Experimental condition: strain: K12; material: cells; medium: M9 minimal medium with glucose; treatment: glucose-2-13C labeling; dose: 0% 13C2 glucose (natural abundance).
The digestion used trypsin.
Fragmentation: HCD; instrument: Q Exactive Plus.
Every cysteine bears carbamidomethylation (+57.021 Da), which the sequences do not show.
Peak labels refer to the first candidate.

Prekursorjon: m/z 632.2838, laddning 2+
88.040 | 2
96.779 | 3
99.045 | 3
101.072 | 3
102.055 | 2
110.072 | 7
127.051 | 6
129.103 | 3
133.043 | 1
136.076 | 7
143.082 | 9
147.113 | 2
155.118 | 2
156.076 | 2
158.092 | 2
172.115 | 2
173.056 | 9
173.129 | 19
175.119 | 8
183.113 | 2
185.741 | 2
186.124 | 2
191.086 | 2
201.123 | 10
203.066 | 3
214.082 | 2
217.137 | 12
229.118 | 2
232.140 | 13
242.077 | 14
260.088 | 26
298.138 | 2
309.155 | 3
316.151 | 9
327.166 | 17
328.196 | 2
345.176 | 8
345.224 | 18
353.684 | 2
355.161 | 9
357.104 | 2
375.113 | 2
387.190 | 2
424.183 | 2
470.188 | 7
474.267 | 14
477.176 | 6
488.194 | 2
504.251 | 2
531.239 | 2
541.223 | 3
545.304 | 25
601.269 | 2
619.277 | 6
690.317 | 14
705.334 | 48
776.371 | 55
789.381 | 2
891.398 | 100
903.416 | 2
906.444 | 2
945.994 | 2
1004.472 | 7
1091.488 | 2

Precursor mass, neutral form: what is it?
With 1.00728 as the proton mass, (m/z − 1.00728) × 2 = 1262.553 Da.

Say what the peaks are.
y(1) +R	175.119
y(2) +G	232.140
y(3) +L	345.224
y(4) +E	474.267
y(5) +A	545.304
y(6) +C	705.334
y(7) +A	776.371
y(8) +D	891.398
b(2) +GD	173.056
b(3) +S	260.088
b(5) +LD	488.194
y(1)-NH3	158.092
y(3)-NH3	328.196
b(3)-H2O	242.077
b(4)-H2O	355.161
b(5)-H2O	470.188
b(6)-H2O	541.223
internal-SL-CO	173.129
internal-SL-H2O	183.113
internal-SL	201.123
internal-DS	203.066
internal-LD	229.118
internal-DSL-H2O	298.138
internal-DSL	316.151
internal-SLDA	387.190
imm. D	88.040
imm. E	102.055
imm. C(cam)	133.043

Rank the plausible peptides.
GDSLDACAELGR
P(correct): 0.99
Likely interfering peptide: MIQEQTM[Oxidation]LNVADNSGAR (3+, m/z 631.96): y(5) 504.251, y(6) 619.277, y(7) 690.317, y(8) 789.381